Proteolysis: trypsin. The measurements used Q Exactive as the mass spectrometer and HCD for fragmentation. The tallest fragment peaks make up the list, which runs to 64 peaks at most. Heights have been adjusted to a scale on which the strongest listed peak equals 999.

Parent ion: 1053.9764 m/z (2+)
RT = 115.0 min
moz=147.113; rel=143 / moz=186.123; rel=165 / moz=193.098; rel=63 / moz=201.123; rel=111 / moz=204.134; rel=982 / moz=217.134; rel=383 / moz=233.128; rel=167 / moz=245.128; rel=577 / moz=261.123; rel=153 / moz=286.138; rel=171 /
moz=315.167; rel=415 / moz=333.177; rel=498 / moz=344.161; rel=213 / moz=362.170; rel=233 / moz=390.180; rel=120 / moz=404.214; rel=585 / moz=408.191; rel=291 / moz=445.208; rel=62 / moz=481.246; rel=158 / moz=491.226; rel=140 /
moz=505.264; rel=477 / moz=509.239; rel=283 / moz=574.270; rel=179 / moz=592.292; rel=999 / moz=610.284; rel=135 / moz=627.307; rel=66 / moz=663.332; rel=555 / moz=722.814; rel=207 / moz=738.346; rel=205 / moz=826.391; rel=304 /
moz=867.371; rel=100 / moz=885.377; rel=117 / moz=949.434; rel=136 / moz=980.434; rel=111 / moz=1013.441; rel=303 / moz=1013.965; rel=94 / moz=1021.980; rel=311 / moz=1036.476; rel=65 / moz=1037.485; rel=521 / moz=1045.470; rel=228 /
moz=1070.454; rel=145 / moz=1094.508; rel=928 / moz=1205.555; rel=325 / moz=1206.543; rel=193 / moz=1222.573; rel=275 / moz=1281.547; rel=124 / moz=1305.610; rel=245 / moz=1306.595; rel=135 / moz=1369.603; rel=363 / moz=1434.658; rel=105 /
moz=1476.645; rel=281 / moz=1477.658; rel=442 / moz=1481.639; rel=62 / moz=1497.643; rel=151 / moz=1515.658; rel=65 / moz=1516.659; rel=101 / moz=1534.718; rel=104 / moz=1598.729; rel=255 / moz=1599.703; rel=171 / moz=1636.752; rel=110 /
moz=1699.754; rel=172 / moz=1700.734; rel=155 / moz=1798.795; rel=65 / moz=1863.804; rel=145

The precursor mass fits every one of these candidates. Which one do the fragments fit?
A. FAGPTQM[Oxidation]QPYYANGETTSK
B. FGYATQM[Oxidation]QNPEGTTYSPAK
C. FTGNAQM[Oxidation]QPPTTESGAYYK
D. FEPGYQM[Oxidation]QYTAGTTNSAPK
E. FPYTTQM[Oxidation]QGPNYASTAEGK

Pick E, FPYTTQM[Oxidation]QGPNYASTAEGK.

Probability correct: 0.99
Explained peaks: 147.113: y1, 186.123: y2-H2O, 204.134: y2, 217.134: a2, 233.128: int PY-CO, 245.128: b2, 261.123: int PY, 315.167: y3-H2O, 333.177: y3, 344.161: int PYT-H2O, 362.170: int PYT, 390.180: b3-H2O, 404.214: y4, 408.191: b3, 481.246: a4, 491.226: b4-H2O, 505.264: y5, 509.239: b4, 592.292: y6, 610.284: b5, 663.332: y7, 738.346: b6, 826.391: y8, 867.371: b7-H2O, 885.377: b7, 949.434: b8-CH4SO, 980.434: y18++, 1013.441: b8, 1021.980: p-CH4SO++, 1037.485: y10, 1045.470: p-NH3++, 1070.454: b9, 1094.508: y11, 1205.555: y12-NH3, 1222.573: y12, 1281.547: b11, 1305.610: y13-CH4SO, 1369.603: y13, 1497.643: y14, 1515.658: b13, 1516.659: b13 isotope, 1534.718: y15-CH4SO, 1598.729: y15, 1699.754: y16